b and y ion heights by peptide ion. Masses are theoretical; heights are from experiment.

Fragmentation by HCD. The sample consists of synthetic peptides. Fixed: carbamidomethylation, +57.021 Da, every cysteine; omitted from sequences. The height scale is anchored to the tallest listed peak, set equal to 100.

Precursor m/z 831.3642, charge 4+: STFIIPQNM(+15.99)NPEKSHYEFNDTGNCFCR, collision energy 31
175.119 18.1 "y1"
189.087 32.9 "b2"
321.628 3.6 "y4++"
335.150 11.6 "y2"
336.155 86.1 "b3"
378.649 4.1 "y5++"
407.160 3.6 "y6++"
449.239 63.9 "b4"
482.218 12.8 "y3"
562.324 5.5 "b5"
642.249 15.5 "y4"
756.292 11.6 "y5"
813.313 33.8 "y6"
860.336 10.9 "y13++"
888.694 10.5 "y21+++"
903.852 5.5 "y14++"
914.361 48.7 "y7"
921.044 100.0 "y22+++"
958.739 18.9 "y23+++"
1029.388 21.9 "y8"
1080.947 20.3 "y17++"
1143.431 29.6 "y9"
1268.507 13.2 "y20++"
1290.499 25.2 "y10"
1381.063 9.2 "y22++"
1419.542 24.9 "y11"
1582.605 11.8 "y12"

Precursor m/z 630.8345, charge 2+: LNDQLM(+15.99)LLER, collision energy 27
175.119 25.9 "y1"
228.134 60.4 "b2"
304.162 45.6 "y2"
343.161 35.2 "b3"
395.728 2.0 "y6++"
417.246 37.4 "y3"
459.758 4.7 "y7++"
471.220 22.1 "b4"
517.271 9.2 "y8++"
530.330 44.2 "y4"
574.292 21.6 "y9++"
584.304 9.9 "b5"
677.365 85.6 "y5"
731.339 6.4 "b6"
790.449 75.9 "y6"
844.423 5.3 "b7"
918.508 34.1 "y7"
957.507 2.9 "b8"
1033.535 100.0 "y8"
1086.550 1.9 "b9"
1147.578 24.2 "y9"

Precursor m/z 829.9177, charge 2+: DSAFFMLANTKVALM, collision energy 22
150.058 33.2 "y1"
203.066 2.6 "b2"
263.142 100.0 "y2"
274.103 26.8 "b3"
334.180 17.8 "y3"
421.172 37.2 "b4"
433.248 9.4 "y4"
561.343 15.4 "y5"
568.240 34.1 "b5"
613.797 26.4 "b11++"
619.835 4.8 "y11++"
662.391 16.2 "y6"
663.332 48.2 "b12++"
693.370 3.7 "y12++"
698.850 89.8 "b13++"
699.281 19.7 "b6"
728.888 1.0 "y13++"
755.392 36.7 "b14++"
776.433 39.9 "y7"
812.365 35.4 "b7"
847.471 60.5 "y8"
883.402 23.4 "b8"
960.555 42.9 "y9"
997.445 5.3 "b9"
1091.595 39.2 "y10"
1098.492 14.8 "b10"
1226.587 14.8 "b11"
1238.664 27.0 "y11"
1325.656 33.8 "b12"
1385.732 3.6 "y12"
1396.693 88.4 "b13"
1509.777 11.4 "b14"

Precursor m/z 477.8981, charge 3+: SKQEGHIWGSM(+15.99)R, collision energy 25
175.119 3.3 "y1"
205.097 0.7 "y3++"
216.134 42.8 "b2"
322.154 0.4 "y2"
326.647 7.2 "y5++"
334.162 40.7 "b6++"
344.193 8.2 "b3"
383.189 17.8 "y6++"
390.704 35.9 "b7++"
409.186 4.0 "y3"
451.719 4.7 "y7++"
466.208 56.0 "y4"
473.235 6.9 "b4"
480.229 24.8 "y8++"
483.743 16.2 "b8++"
512.254 2.3 "b9++"
530.257 2.0 "b5"
544.751 29.0 "y9++"
555.770 0.6 "b10++"
608.780 100.0 "y10++"
629.288 1.1 "b11++"
652.287 88.3 "y5"
667.316 58.8 "b6"
672.828 1.4 "y11++"
765.371 15.5 "y6"
780.400 8.9 "b7"
902.430 0.6 "y7"
959.452 1.5 "y8"

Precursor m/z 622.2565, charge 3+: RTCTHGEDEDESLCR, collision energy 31
175.119 19.3 "y1"
328.650 55.4 "b5++"
335.150 17.3 "y2"
357.161 47.4 "b6++"
421.682 90.7 "b7++"
479.196 100.0 "b8++"
519.234 32.3 "b4"
535.266 39.7 "y4"
543.717 36.6 "b9++"
601.231 63.5 "b10++"
656.293 23.0 "b5"
664.308 29.8 "y5"
665.752 33.5 "b11++"
779.335 34.7 "y6"
854.831 20.5 "y14++"
908.378 36.7 "y7"
1023.405 43.2 "y8"
1152.447 17.2 "y9"
1209.469 40.7 "y10"

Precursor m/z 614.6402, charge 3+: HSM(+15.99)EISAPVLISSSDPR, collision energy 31
175.119 4.3 "y1"
225.098 0.9 "b2"
272.172 100.0 "y2"
307.634 1.2 "b5++"
324.651 0.2 "y6++"
351.150 1.0 "b6++"
372.134 0.5 "b3"
381.193 0.6 "y7++"
386.668 3.7 "b7++"
387.199 0.8 "y3"
435.195 13.3 "b8++"
474.231 2.8 "y4"
484.729 5.2 "b9++"
501.176 2.5 "b4"
535.796 0.9 "y10++"
541.271 3.7 "b10++"
561.263 10.4 "y5"
597.813 0.5 "b11++"
614.830 1.5 "y12++"
641.329 0.7 "b12++"
648.295 38.0 "y6"
701.292 3.4 "b6"
761.379 20.1 "y7"
772.329 33.4 "b7"
869.382 0.4 "b8"
874.463 9.8 "y8"
968.451 26.4 "b9"
973.531 1.7 "y9"
1070.584 2.4 "y10"
1081.535 12.2 "b10"
1194.619 0.4 "b11"

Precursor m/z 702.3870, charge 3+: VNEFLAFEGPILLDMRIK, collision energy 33
147.113 14.1 "y1"
214.119 100.0 "b2"
260.197 7.8 "y2"
274.173 2.0 "y4++"
343.161 73.8 "b3"
388.228 1.9 "y6++"
416.298 8.4 "y3"
444.770 8.6 "y7++"
490.230 12.5 "b4"
547.338 89.7 "y4"
549.839 29.7 "y9++"
578.350 77.5 "y10++"
603.314 5.8 "b5"
642.871 37.7 "y11++"
662.365 60.4 "y5"
674.351 6.4 "b6"
716.405 68.4 "y12++"
751.924 81.0 "y13++"
775.449 74.2 "y6"
808.466 51.4 "y14++"
882.000 24.4 "y15++"
888.534 78.4 "y7"
946.521 18.6 "y16++"
1001.618 11.0 "y8"
1003.543 9.1 "y17++"
1098.670 68.9 "y9"
1155.692 83.8 "y10"
1217.620 3.1 "b11"
1284.734 36.9 "y11"
1431.803 18.7 "y12"
1502.840 12.7 "y13"

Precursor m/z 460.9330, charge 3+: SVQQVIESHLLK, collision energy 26
147.113 22.2 "y1"
187.108 100.0 "b2"
255.674 2.2 "y4++"
260.197 18.6 "y2"
299.190 12.7 "y5++"
315.166 18.2 "b3"
363.711 15.7 "y6++"
373.281 12.4 "y3"
420.253 45.4 "y7++"
443.225 12.3 "b4"
469.787 37.2 "y8++"
510.340 12.2 "y4"
533.816 20.1 "y9++"
542.293 12.4 "b5"
597.372 49.7 "y5"
597.846 64.4 "y10++"
647.380 5.1 "y11++"
726.414 94.3 "y6"
839.499 73.5 "y7"
938.567 41.7 "y8"
1066.625 2.7 "y9"

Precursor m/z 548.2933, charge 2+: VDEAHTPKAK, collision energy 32
147.113 100.0 "y1"
218.150 2.9 "y2"
439.722 5.7 "b8++"
475.241 1.3 "b9++"
498.759 82.5 "y9++"
878.437 17.5 "b8"
949.474 63.3 "b9"
996.511 40.9 "y9"

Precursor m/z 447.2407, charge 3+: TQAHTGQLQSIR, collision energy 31
175.119 43.3 "y1"
230.114 16.7 "b2"
288.203 6.3 "y2"
362.672 8.3 "b7++"
375.235 82.8 "y3"
438.210 9.9 "b4"
503.294 100.0 "y4"
520.286 22.5 "y9++"
539.257 11.5 "b5"
555.804 19.4 "y10++"
596.279 15.3 "b6"
724.337 43.5 "b7"
801.458 15.3 "y7"
837.421 14.1 "b8"
902.505 20.5 "y8"

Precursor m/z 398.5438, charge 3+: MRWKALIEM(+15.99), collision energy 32
166.053 100.0 "y1"
288.149 42.8 "b2"
301.665 7.3 "b4++"
337.184 36.0 "b5++"
393.726 49.6 "b6++"
450.268 15.7 "b7++"
474.228 18.5 "b3"
602.323 36.7 "b4"
673.360 22.7 "b5"
786.444 38.7 "b6"

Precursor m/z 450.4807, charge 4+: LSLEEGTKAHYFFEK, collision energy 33
147.113 42.9 "y1"
201.123 79.8 "b2"
276.155 23.5 "y2"
423.224 27.2 "y3"
435.711 8.3 "y6++"
533.600 8.5 "y13+++"
535.277 11.6 "y8++"
570.292 33.1 "y4"
572.293 4.6 "b5"
585.801 10.9 "y9++"
614.311 55.5 "y10++"
615.312 10.7 "b11++"
678.833 58.7 "y11++"
733.356 23.2 "y5"
743.354 100.0 "y12++"
870.414 21.2 "y6"
941.452 22.7 "y7"
1069.547 7.8 "y8"
1227.616 6.6 "y10"